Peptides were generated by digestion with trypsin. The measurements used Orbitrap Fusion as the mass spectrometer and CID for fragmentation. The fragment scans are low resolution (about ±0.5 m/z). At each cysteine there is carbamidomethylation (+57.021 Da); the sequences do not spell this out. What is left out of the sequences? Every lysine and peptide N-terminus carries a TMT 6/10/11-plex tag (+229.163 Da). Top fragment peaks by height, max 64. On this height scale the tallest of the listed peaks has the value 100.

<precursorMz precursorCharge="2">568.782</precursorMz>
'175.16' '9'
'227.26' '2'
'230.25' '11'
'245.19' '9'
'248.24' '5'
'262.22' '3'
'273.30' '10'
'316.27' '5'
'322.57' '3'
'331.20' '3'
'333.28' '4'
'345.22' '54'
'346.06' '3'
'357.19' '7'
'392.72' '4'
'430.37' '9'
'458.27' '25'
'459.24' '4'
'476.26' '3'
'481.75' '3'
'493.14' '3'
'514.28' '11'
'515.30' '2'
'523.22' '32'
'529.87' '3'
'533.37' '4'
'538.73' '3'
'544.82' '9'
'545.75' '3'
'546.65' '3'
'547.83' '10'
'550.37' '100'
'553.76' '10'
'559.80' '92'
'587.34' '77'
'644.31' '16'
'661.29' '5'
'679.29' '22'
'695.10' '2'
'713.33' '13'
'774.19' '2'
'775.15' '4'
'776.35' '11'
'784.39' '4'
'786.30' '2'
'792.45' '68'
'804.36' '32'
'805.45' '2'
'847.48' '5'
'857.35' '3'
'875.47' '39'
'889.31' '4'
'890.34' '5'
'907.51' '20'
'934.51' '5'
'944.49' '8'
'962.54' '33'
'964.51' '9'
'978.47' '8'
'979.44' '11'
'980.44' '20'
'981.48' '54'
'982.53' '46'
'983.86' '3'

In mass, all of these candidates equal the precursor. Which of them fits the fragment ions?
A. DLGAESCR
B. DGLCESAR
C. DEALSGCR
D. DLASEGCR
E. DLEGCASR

E, that is, DLEGCASR.

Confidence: firm, 99%
Fragment ions: y1 at 175.16, y2 at 262.22, y3 at 333.28, y4 at 493.14, y5 at 550.37, y6 at 679.29, y7 at 792.45, b1 at 345.22, b2 at 458.27, b3 at 587.34, b4 at 644.31, b5 at 804.36, b6 at 875.47, b7 at 962.54, y2-NH3 at 245.19, y3-NH3 at 316.27, y4-NH3 at 476.26, y6-H2O at 661.29, b5-H2O at 786.30, b6-H2O at 857.35, b7-H2O at 944.49, a2 at 430.37, a6 at 847.48, a7 at 934.51, parent-H2O++ at 559.80, b2 13C at 459.24, b5 13C at 805.45